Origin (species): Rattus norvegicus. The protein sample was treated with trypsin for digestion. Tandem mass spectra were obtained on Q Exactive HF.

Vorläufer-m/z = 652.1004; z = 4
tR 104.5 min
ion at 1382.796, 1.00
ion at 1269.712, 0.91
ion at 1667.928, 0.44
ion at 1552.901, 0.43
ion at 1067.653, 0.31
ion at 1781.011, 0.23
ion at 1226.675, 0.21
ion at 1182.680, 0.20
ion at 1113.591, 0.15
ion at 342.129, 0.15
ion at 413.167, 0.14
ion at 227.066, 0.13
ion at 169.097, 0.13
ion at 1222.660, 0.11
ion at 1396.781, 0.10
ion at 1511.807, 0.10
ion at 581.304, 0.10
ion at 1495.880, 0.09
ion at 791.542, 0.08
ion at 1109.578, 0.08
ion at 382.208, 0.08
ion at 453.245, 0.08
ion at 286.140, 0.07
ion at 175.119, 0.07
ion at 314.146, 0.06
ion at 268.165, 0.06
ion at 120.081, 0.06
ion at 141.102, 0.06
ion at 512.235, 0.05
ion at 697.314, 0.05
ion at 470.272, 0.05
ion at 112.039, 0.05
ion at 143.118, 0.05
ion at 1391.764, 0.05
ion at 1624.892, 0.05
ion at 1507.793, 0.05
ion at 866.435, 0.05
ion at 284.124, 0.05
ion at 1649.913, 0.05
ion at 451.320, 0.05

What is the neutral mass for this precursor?
From (m/z − 1.00728) × 4 we get 2604.372 Da.

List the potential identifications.
[+42.0106]-SDPAVNAQLDGIISDFEALK[+304.2071]R (99%)

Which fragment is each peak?
imm. F 120.081, int(PA-CO) 141.102, int(PA) 169.097, y1 175.119, b2-H2O 227.066, int(PAV) 268.165, int(DPA) 284.124, int(LDG) 286.140, int(NAQ) 314.146, b3 342.129, int(PAVN) 382.208, b4 413.167, int(PAVNA) 453.245, b5 512.235, int(PAVNAQ) 581.304, b7 697.314, y4 791.542, y6 1067.653, y7 1182.680, y8 1269.712, y9 1382.796, y10 1495.880, y11 1552.901, y12-H2O 1649.913, y12 1667.928, y13 1781.011

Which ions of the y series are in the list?
y1, y4, y6, y7, y8, y9, y10, y11, y12 and y13.

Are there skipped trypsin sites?
1 missed, following K20.

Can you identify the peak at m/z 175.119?
The peak at m/z 175.119 is assigned to y1, which represents the last residue (R), charge 1+.